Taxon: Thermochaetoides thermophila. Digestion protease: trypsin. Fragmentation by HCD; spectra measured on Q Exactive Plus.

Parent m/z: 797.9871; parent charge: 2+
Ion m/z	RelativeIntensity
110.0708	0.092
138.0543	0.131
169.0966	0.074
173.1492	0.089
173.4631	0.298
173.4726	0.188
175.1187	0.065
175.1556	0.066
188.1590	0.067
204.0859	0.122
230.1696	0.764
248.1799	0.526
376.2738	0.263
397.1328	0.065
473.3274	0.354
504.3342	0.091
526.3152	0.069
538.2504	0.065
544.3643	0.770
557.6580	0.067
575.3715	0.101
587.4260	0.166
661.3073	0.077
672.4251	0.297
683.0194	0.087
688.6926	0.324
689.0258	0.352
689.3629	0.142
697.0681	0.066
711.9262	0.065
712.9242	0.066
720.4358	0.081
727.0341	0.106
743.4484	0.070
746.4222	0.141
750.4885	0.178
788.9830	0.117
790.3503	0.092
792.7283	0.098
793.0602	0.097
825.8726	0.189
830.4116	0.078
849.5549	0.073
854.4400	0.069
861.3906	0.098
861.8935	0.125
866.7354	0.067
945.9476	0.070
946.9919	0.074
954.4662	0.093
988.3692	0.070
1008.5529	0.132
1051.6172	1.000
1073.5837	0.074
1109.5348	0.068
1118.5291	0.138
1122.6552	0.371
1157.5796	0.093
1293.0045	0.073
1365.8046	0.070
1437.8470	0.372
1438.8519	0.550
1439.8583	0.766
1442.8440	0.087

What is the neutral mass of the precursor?
With 1.00728 as the proton mass, (m/z − 1.00728) × 2 = 1593.960 Da.

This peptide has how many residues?
8 residues.

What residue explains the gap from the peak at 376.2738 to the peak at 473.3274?
They sit 97.0536 apart, and that matches proline (P) (residue mass 97.0528).

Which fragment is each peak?
376.2738 y1 +K[+229.1629]; 473.3274 y2 +P; 544.3643 y3 +A; 746.4222 y5 +SD; 1008.5529 y7 +YV; 587.4260 b1 +[+229.1629]-K[+229.1629]; 750.4885 b2 +Y; 849.5549 b3 +V; 1051.6172 b5 +SD; 526.3152 b5++; 1122.6552 b6 +A; 788.9830 p-H2O++; 230.1696 cleaved tag

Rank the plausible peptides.
1. [+229.1629]-K[+229.1629]YVSDAPK[+229.1629]: confident

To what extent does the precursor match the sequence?
Calculated m/z: 797.9922; error: -6.4 ppm.

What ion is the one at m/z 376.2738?
m/z 376.2738, ion y1, the last residue (K), charge 1+.